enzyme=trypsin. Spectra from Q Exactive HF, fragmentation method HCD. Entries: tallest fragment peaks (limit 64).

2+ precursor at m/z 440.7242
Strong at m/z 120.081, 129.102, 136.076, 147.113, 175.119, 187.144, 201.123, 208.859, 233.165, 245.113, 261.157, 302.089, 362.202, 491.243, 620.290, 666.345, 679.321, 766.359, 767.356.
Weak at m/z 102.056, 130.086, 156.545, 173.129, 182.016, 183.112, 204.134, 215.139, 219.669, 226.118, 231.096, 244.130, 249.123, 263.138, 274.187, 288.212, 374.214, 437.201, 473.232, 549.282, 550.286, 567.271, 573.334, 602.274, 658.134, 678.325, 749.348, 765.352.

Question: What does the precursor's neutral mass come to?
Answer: It comes to 879.434 Da, via (m/z − 1.00728) × 2.

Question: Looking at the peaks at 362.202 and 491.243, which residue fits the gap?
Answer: Here the gap is 129.041, a match for glutamate (E) with its residue mass of 129.043.

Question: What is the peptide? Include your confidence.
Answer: LFEETNK
Reliability: 99%

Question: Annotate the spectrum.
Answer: {"immonium E": 102.056, "immonium F": 120.081, "y1-H2O": 129.102, "y1-NH3": 130.086, "y1": 147.113, "ET internal": 231.096, "a2": 233.165, "y2-NH3": 244.130, "b2": 261.157, "y3": 362.202, "y4-H2O": 473.232, "y4": 491.243, "b5-H2O": 602.274, "b5": 620.290, "y6-H2O": 749.348, "y6": 767.356}